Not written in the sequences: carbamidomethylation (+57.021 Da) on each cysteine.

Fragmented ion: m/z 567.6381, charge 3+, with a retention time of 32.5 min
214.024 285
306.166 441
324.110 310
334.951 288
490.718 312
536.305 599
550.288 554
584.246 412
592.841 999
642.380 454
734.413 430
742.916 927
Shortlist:
  SENSVIK[Lactyl]AGVRPESR: 0.35
Observed mass: 1699.892 Da
Annotation: y9 2+ = 536.305 | y10 2+ = 592.841 | y11 2+ = 642.380 | y13-NH3 2+ = 734.413 | y13 2+ = 742.916

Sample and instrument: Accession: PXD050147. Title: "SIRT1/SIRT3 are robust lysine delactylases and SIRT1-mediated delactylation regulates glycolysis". The biological material was derived from Homo sapiens. HepG2 cell lysates were digested in solution with trypsin. Peptides were enriched with pan anti-Kla or pan anti-Kac antibody beads in NETN buffer, eluted with 0.1% TFA, and analysed label-free on a Q Exactive HF. Recorded for this sample: strain: HepG2; material: cells; health: hepatoblastoma; genotype: SIRT1 knockout; extract: lysine lactylation peptide enrichment (pan anti-Kla). The protease here was trypsin. Spectra were recorded on Q Exactive HF using HCD fragmentation.